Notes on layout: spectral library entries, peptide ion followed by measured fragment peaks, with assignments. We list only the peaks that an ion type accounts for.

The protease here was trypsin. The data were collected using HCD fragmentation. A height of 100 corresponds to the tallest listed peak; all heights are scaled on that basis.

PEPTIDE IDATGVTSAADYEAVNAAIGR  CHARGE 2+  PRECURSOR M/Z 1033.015
136.075;4 Y immonium
173.092;4 int AT
175.119;6 y(1)+
201.123;5 a(2)+
229.117;11 b(2)+
232.140;25 y(2)+
258.144;7 int TGV
300.155;8 b(3)+
329.181;7 int ATGV
345.140;11 int DATG
345.223;11 y(3)+
383.191;5 b(4)-H2O+
401.202;5 b(4)+
430.230;5 a(5)+
458.224;8 b(5)+
487.301;7 y(5)+
529.298;8 a(6)+
539.284;8 b(6)-H2O+
557.290;12 b(6)+
601.340;30 y(6)+
640.331;7 b(7)-H2O+
658.335;4 b(7)+
700.412;14 y(7)+
727.360;5 b(8)-H2O+
771.447;23 y(8)+
798.394;6 b(9)-H2O+
816.406;4 b(9)+
900.488;24 y(9)+
1002.479;4 b(11)+
1024.001;4 precursor-H2O++
1063.553;39 y(10)+
1178.578;48 y(11)+
1249.616;76 y(12)+
1320.652;42 y(13)+
1407.681;60 y(14)+
1490.706;4 y(15)-H2O+
1508.733;100 y(15)+
1607.796;10 y(16)+
1664.817;17 y(17)+
Posterior probability: 99%

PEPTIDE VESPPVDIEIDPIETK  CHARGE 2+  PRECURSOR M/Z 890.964
129.102;26 y(1)-H2O+
130.087;8 y(1)-NH3+
147.113;15 y(1)+
201.123;15 a(2)+
229.118;15 b(2)+
248.161;13 y(2)+
294.182;6 int PPV
377.205;7 y(3)+
409.211;10 int PPVD
587.341;43 y(5)+
609.325;6 b(6)+
684.871;9 y(12)++
702.367;7 y(6)+
724.382;7 y(13)-H2O++
733.393;100 y(13)++
776.917;8 y(14)++
815.464;9 y(7)+
881.963;7 precursor-H2O++
944.502;14 y(8)+
1057.583;13 y(9)+
1172.609;20 y(10)+
1368.723;32 y(12)+
Posterior probability: 99%

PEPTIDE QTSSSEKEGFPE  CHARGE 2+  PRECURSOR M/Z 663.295
120.081;6 F immonium
202.118;5 a(2)+
212.103;6 b(2)-H2O+
213.086;4 b(2)-NH3+
227.102;1 y(2)-H2O+
230.113;13 b(2)+
240.134;2 int EK-H2O
245.113;100 y(2)+
258.146;3 int EK
299.138;4 b(3)-H2O+
462.234;11 int KEGF
602.244;3 b(6)-H2O+
654.291;19 precursor-H2O++
706.336;1 y(6)+
835.378;3 y(7)+
916.403;1 b(9)-H2O+
917.388;5 b(9)-NH3+
922.421;4 y(8)+
1009.445;4 y(9)+
1063.468;13 b(10)-H2O+
1078.468;1 y(10)-H2O+
1081.485;5 b(10)+
1096.484;9 y(10)+
1160.536;2 b(11)-H2O+
Posterior probability: 99%